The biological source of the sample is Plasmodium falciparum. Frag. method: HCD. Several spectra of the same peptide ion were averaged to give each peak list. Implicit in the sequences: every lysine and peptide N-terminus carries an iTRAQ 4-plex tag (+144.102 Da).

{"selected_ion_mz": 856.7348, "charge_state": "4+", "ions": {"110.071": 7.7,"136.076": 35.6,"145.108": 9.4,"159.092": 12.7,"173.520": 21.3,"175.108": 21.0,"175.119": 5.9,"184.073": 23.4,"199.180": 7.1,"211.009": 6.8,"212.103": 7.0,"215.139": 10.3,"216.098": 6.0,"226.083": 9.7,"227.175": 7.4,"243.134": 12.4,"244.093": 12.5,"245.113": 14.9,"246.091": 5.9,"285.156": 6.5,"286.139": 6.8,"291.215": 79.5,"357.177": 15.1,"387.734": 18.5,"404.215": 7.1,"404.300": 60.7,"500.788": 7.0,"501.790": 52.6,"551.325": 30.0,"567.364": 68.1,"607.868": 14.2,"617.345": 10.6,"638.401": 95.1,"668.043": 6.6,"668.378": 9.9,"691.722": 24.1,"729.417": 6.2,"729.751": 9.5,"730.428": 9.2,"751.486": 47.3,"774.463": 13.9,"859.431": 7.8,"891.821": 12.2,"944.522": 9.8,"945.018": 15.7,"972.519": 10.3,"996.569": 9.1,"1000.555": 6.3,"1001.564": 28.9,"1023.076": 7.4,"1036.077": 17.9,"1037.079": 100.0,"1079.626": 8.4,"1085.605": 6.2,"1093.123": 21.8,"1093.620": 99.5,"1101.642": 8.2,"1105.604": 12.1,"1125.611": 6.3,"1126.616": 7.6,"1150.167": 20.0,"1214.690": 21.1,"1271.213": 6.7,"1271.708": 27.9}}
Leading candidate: KLEDIDVLPYREELALIENMLAYLK (confidence 99%)
PTMs: only the fixed ones; Formula: C149[13C]9H259N34[15N]3O44S; Monoisotopic mass: 3422.9100 Da; Bonds covered: 16 of 24; Stretches of unproven order: K1-D4, I5-D6, P9-E13
Assignments: immonium Y at 136.076, intact tag at 145.108, int. LI-CO at 199.180, int. LE-CO at 215.139, int. EN-CO at 216.098, int. EN-H2O at 226.083, int. LI at 227.175, int. LE at 243.134, int. EN at 244.093, int. NM at 246.091, y(1) at 291.215, int. IEN at 357.177, b(4)^2 at 387.734, y(2) at 404.300, b(6)^2 at 501.790, b(7)^2 at 551.325, y(3) at 567.364, b(8)^2 at 607.868, y(4) at 638.401, b(14)^3 at 668.043, b(14)^3 13C at 668.378, b(15)^3 at 691.722, b(16)^3 at 729.417, b(16)^3 13C at 729.751, y(5) at 751.486, b(4) at 774.463, b(20)^3 at 891.821, b(13)^2 at 945.018, y(7) at 996.569, b(14)^2 at 1001.564, b(15)^2 at 1037.079, b(16)^2 at 1093.620, b(7) at 1101.642, y(17)^2 at 1105.604, y(8) at 1125.611, y(8) 13C at 1126.616, b(17)^2 at 1150.167, b(19)^2 at 1271.708